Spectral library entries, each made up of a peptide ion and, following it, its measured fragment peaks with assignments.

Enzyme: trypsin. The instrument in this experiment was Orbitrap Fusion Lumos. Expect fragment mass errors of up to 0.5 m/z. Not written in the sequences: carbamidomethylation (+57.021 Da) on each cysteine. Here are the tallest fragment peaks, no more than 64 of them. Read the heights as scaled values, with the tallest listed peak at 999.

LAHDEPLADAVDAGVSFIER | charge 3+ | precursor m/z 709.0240
(1375.70 91) [b14] (1247.61 73) [b12] (1232.76 76)
(1217.75 119) (1204.71 52) (1172.66 59)
(1132.60 84) [b11] (1092.62 175) [y10] (1073.64 77)
(1054.75 223) (1043.68 53) (1033.56 671) [b10]
(1023.58 124) (1005.54 81) (1003.56 60)
(995.51 83) (993.54 999) [y9] (975.57 93) [y9-H2O]
(962.54 430) [b9] (944.56 136) [b9-H2O] (930.67 54)
(924.52 173) (907.70 214) (891.59 62)
(878.54 445) [y8] (872.60 91) (851.79 70)
(849.43 60) (847.48 179) [b8] (844.63 64)
(830.41 52) (807.49 740) [y7] (781.40 75) [b16²⁺]
(776.48 187) [b7] (771.54 51) [y15-H2O²⁺] (759.53 79)
(750.49 204) [y6] (734.38 58) (731.54 93)
(699.68 57) (691.46 57) (688.54 55) [b14²⁺]
(683.47 105) (665.63 54) (663.47 131) [b6]
(660.06 63) [b13²⁺] (651.45 503) [y5] (643.53 56)
(638.61 53) (624.46 87) [b12²⁺] (612.44 70)
(605.46 83) (602.69 55) (597.48 61)
(566.38 210) [b5] (564.39 148) [y4] (551.43 57)
(527.76 52) (517.54 236) [b10²⁺] (503.49 66)
(481.95 311) [b9²⁺] (424.39 88) [b8²⁺] (417.29 59) [y3]
(388.69 59)
Confidence: 99%